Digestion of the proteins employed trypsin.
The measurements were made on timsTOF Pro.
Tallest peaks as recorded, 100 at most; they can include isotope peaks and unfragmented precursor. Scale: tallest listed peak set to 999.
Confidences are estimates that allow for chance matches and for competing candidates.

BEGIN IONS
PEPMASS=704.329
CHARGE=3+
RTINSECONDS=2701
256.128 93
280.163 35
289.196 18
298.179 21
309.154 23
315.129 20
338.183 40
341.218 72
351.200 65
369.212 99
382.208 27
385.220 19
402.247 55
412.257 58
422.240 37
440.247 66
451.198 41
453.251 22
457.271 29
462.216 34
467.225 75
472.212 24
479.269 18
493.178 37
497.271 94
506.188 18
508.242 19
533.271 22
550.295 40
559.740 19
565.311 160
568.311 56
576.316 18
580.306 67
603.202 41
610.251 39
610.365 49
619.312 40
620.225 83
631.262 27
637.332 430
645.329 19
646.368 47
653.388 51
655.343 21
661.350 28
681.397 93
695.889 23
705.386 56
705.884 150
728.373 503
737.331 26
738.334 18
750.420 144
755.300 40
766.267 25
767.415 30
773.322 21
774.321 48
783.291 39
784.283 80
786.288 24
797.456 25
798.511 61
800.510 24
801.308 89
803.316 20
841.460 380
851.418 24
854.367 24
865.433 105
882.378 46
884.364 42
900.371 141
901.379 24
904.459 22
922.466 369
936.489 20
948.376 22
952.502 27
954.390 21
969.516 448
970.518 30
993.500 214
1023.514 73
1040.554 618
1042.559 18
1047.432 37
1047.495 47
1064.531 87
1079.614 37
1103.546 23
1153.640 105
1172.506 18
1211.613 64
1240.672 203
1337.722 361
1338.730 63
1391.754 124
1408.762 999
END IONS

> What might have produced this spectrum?
YNDSGTYVFAAGDIGIEYR
Probability: 99%
Other possibilities: none

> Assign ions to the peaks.
int AAGD (315.129), y2 (338.183), y3 (467.225), y4 (580.306), y5-H2O (619.312), b6-H2O (620.225), y5 (637.332), y13-H2O²⁺ (728.373), y6 (750.420), b7-H2O (783.291), b7-NH3 (784.283), b7 (801.308), y16-NH3²⁺ (851.418), y7 (865.433), b8-H2O (882.378), b8 (900.371), b8 13C (901.379), y8-H2O (904.459), y8 (922.466), y9 (993.500), b9 (1047.432), y10-NH3 (1047.495), y10 (1064.531), b11-NH3 (1172.506), y11 (1211.613)
Likely also present: APSLAQIYYNLR (2+), giving b3 (256.128), b4 (369.212), y3 (402.247), b5 (440.247), y4 (565.311), b6 (568.311), b7 (681.397), y6 (841.460), y7 (969.516), y8 (1040.554), y9 (1153.640), y10 (1240.672), y11 (1337.722)